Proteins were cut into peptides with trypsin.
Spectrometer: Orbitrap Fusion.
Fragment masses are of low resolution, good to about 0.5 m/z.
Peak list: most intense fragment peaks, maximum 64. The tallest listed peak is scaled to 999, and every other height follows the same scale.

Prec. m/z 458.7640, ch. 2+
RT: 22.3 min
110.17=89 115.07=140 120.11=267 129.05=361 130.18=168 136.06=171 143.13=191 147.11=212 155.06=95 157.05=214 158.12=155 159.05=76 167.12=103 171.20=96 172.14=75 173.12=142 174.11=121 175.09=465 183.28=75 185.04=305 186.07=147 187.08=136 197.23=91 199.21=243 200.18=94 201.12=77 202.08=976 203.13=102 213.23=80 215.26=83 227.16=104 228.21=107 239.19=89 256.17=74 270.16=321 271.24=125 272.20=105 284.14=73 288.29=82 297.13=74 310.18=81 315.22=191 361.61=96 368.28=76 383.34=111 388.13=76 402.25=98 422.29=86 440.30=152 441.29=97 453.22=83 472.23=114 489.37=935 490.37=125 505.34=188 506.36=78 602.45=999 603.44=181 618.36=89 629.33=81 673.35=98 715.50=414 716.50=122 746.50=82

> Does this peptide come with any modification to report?
No, none to report.

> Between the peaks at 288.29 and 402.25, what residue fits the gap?
They sit 113.96 apart, and that matches asparagine (N) (residue mass 114.04).

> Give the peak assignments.
175.09 y1 +R
288.29 y2 +I
402.25 y3 +N
489.37 y4 +S
602.45 y5 +I
715.50 y6 +I
202.08 b2 +SN
315.22 b3 +I
629.33 b6 +ISN
270.16 y2-18
185.04 b2-17
297.13 b3-18
490.37 y4+i
603.44 y5+i
716.50 y6+i

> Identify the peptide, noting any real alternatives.
SNIISNIR
Assignment confidence: firm
Other candidates: none found

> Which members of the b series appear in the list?
b2, b3 and b6.

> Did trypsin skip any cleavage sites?
None present.

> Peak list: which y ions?
y1, y2, y3, y4, y5 and y6.